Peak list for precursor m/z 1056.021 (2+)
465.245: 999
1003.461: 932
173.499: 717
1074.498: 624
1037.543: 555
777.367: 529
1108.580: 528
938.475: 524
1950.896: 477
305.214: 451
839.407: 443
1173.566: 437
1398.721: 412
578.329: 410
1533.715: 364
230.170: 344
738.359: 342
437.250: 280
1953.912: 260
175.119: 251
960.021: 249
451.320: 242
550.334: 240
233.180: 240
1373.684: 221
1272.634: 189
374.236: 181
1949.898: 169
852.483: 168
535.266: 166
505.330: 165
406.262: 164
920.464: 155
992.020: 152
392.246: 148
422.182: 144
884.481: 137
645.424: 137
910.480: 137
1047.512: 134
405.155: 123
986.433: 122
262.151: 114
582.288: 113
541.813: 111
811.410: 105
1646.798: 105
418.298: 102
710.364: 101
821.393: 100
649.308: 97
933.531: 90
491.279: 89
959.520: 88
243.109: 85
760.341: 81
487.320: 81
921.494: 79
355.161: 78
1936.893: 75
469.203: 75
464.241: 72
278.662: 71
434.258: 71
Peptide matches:
1) (tmtpro)-C(cam)IC(cam)TVVAPEQNLC(cam)SR (0.99)
Elemental formula: C80[13C]7H148N24[15N]2O28S3
Bonds covered: 13 of 14
Protein's organism: Rattus norvegicus
Residues whose order the peaks leave open: P8-E9
What each peak is: 175.119 y_1; 262.151 y_2; 422.182 y_3; 535.266 y_4; 649.308 y_5; 777.367 y_6; 1003.461 y_8; 1074.498 y_9; 1173.566 y_10; 1272.634 y_11; 1373.684 y_12; 1533.715 y_13; 1646.798 y_14; 465.245 b_1; 578.329 b_2; 738.359 b_3; 839.407 b_4; 938.475 b_5; 1037.543 b_6; 1108.580 b_7; 405.155 y_3-NH3; 760.341 y_6-NH3; 986.433 y_8-NH3; 821.393 b_4-H2O; 920.464 b_5-H2O; 437.250 a_1; 550.334 a_2; 710.364 a_3; 811.410 a_4; 910.480 a_5; 1047.512 precursor-NH3^2; 243.109 internal QN; 355.161 internal PEQ; 469.203 internal PEQN; 582.288 internal PEQNL; 305.214 intact tag

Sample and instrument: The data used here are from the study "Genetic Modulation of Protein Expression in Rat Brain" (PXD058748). This one is from Rattus norvegicus. Sample details: material: whole brain. Enzyme used for proteolysis: trypsin. Instrument: Orbitrap Fusion, HCD.